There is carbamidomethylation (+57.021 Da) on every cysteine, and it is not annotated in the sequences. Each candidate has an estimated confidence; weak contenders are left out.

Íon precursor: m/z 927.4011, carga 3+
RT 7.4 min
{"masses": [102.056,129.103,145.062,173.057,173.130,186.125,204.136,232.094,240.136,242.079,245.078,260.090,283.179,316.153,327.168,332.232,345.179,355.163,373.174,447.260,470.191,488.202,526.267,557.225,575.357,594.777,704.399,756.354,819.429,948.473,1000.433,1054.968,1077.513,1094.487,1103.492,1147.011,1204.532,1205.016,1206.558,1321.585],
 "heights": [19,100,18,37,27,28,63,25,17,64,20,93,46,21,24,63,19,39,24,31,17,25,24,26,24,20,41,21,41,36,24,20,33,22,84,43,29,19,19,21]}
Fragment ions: 102.056 -> E immonium | 129.103 -> y1-H2O | 145.062 -> a2 | 173.057 -> b2 | 186.125 -> y2-H2O | 204.136 -> y2 | 232.094 -> a3 | 242.079 -> b3-H2O | 245.078 -> int. ED | 260.090 -> b3 | 283.179 -> int. PGK | 316.153 -> int. SLD | 332.232 -> y3 | 345.179 -> a4 | 355.163 -> b4-H2O | 373.174 -> b4 | 447.260 -> y4 | 470.191 -> b5-H2O | 488.202 -> b5 | 526.267 -> int. PGKQD | 557.225 -> b6-H2O | 575.357 -> y5 | 594.777 -> y10-H2O²⁺ | 704.399 -> y6 | 819.429 -> y7 | 948.473 -> y8 | 1054.968 -> y18²⁺ | 1077.513 -> y9 | 1094.487 -> y19-H2O²⁺ | 1103.492 -> y19²⁺ | 1147.011 -> y20²⁺ | 1204.532 -> y21²⁺ | 1206.558 -> y10 | 1321.585 -> y11
Candidate sequences: {"N(deam)GSLDSPGKQDTEEDEEEDEKDKGK": "99%"}
Chemical formula: C110H174N30O54
Explained intensity: 90%
Backbone bonds with an ion: 16 of 24
Protein: Nuclear migration protein nudC (NUDC, Q9Y266)
Protein positions: 134-158
Taxon: Homo sapiens
Observed mass: 2779.181 Da

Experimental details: The biological material was derived from Homo sapiens. Sample details: strain: SW480; material: colon carcinoma cells; treatment: KP1537; extract: cytoplasmic fraction; method: shotgun LC-MS/MS, Q Exactive. For digestion, trypsin was used. Precursor fragmentation: HCD.